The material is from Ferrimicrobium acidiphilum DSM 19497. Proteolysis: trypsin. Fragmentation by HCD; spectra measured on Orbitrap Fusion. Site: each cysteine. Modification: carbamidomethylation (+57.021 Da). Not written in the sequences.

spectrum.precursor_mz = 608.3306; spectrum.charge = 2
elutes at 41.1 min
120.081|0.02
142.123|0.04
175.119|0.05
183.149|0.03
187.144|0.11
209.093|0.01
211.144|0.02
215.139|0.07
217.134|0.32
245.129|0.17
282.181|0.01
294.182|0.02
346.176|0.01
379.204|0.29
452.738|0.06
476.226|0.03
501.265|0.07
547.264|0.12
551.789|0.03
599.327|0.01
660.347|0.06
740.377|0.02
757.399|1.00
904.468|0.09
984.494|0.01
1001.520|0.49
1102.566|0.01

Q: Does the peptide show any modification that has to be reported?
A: Negative.

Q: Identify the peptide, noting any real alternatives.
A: ITPFPIAWDR
Assignment confidence: 0.99

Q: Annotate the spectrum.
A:
175.119 y1 +R
476.226 y3 +WD
547.264 y4 +A
660.347 y5 +I
757.399 y6 +P
379.204 y6^2
904.468 y7 +F
452.738 y7^2
1001.520 y8 +P
501.265 y8^2
1102.566 y9 +T
551.789 y9^2
215.139 b2 +IT
740.377 y6-NH3
984.494 y8-NH3
294.182 b3-H2O
187.144 a2
599.327 prec-H2O^2
183.149 int PI-CO
211.144 int PI
217.134 int PF-CO
245.129 int PF
282.181 int PIA
346.176 int TPF
120.081 imm F

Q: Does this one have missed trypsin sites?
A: No missed sites.

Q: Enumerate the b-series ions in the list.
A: b2.

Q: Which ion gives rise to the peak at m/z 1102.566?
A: That peak, m/z 1102.566, is y9: the last 9 residues (TPFPIAWDR), charge 1+.

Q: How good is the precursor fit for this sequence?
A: With a calculated m/z of 608.3297, the error comes to +1.5 ppm.